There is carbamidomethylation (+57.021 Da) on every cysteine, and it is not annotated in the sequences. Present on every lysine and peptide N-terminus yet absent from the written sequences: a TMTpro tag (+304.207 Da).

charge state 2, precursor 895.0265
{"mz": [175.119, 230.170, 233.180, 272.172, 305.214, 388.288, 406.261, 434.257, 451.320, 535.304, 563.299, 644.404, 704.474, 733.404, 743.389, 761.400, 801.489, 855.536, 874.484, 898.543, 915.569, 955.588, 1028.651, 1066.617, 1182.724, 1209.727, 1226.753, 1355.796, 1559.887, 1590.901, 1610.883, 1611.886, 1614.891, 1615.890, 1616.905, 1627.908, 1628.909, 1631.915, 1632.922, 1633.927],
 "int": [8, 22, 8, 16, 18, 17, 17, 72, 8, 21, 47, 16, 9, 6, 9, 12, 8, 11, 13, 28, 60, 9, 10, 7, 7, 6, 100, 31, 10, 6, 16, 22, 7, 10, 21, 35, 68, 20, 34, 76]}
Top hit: EEPTLPNKPR, near certain
Modifications: only the fixed ones
Mass error: -0.4 ppm
Intensity explained: 56%
Cleavages seen: 7 of 9
Order not fixed by the main ion series: P3-T4, P6-N7
Fragment matches:
175.119: y(1)
272.172: y(2)
305.214: whole tag
406.261: a(1)
434.257: b(1)
535.304: a(2)
563.299: b(2)
644.404: internal PNK
704.474: y(3)
733.404: a(4)
743.389: b(4)-H2O
761.400: b(4)
801.489: y(4)-NH3
874.484: b(5)
898.543: y(5)-NH3
915.569: y(5)
955.588: internal PTLPNK
1028.651: y(6)
1209.727: y(8)-NH3
1226.753: y(8)
1355.796: y(9)

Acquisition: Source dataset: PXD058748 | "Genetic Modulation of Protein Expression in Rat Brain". Sample from Rattus norvegicus. Experimental condition: material: whole brain. The digesting enzyme was trypsin. Which instrument and fragmentation? Orbitrap Fusion and HCD.